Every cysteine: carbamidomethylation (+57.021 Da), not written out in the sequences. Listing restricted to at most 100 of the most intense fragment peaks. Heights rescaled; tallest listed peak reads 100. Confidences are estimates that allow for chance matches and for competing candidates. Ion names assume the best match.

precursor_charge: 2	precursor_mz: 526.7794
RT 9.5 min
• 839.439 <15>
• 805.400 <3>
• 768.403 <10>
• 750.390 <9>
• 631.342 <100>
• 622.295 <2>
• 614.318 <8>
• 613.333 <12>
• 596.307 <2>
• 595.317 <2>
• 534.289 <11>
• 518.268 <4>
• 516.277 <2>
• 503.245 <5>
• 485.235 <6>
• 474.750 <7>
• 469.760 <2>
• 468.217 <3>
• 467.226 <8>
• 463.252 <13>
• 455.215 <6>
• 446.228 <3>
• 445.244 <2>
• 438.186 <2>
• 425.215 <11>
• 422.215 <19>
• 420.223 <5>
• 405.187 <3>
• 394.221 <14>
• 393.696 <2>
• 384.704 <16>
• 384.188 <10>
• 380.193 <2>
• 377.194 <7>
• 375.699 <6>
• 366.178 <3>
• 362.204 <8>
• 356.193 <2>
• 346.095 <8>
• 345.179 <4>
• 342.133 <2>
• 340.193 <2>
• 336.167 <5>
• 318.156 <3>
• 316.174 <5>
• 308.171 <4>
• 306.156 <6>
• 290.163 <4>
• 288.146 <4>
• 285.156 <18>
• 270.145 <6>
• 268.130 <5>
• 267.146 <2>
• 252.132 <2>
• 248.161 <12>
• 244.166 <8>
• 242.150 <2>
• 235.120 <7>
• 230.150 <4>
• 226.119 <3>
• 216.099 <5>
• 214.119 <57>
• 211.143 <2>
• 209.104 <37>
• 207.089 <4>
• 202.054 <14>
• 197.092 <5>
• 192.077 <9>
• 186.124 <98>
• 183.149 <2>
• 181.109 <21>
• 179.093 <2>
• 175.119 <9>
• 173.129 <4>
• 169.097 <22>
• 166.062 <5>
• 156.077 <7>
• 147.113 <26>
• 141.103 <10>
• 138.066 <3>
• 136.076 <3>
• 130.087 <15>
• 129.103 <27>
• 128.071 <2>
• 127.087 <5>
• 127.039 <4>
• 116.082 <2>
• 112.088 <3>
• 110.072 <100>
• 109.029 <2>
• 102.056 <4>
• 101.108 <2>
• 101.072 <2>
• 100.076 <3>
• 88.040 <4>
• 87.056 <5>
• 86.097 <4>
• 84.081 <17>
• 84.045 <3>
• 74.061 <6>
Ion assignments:
147.113 → y1
248.161 → y2
362.204 → y3
463.252 → y4
534.289 → y5
631.342 → y6
316.174 → y6++
768.403 → y7
384.704 → y7++
839.439 → y8
420.223 → y8++
469.760 → y9++
214.119 → b2
285.156 → b3
422.215 → b4
805.400 → b8
129.103 → y1-H2O
130.087 → y1-NH3
230.150 → y2-H2O
345.179 → y3-NH3
445.244 → y4-H2O
446.228 → y4-NH3
516.277 → y5-H2O
613.333 → y6-H2O
614.318 → y6-NH3
750.390 → y7-H2O
375.699 → y7-H2O++
197.092 → b2-NH3
267.146 → b3-H2O
268.130 → b3-NH3
405.187 → b4-NH3
87.056 → a1
186.124 → a2
394.221 → a4
518.268 → precursor-NH3++
141.103 → PA-CO internal
169.097 → PA internal
181.109 → AH-CO internal
209.104 → AH internal
216.099 → TN internal
235.120 → HP internal
252.132 → PAT-H2O internal
270.145 → PAT internal
306.156 → AHP internal
308.171 → VAH internal
377.194 → AHPA internal
384.188 → PATN internal
485.235 → PATNT internal
74.061 → Imm-T
84.081 → Imm-K-NH3
101.108 → Imm-K
110.072 → Imm-H
Peptide: NVAHPATNTK
Posterior probability: 99%
Runners-up: none in contention
Formula: C44H73N15O15; Calculated mass: 1051.5411 Da; Intensity explained: 80%; Cleavages seen: 9 of 9; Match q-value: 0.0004; Residues whose order the peaks leave open: none

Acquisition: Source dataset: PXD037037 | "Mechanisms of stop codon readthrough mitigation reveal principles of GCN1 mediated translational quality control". Species listed for the study: Caenorhabditis elegans and Homo sapiens. Enzyme: trypsin. Recorded with HCD fragmentation (instrument: Q Exactive HF).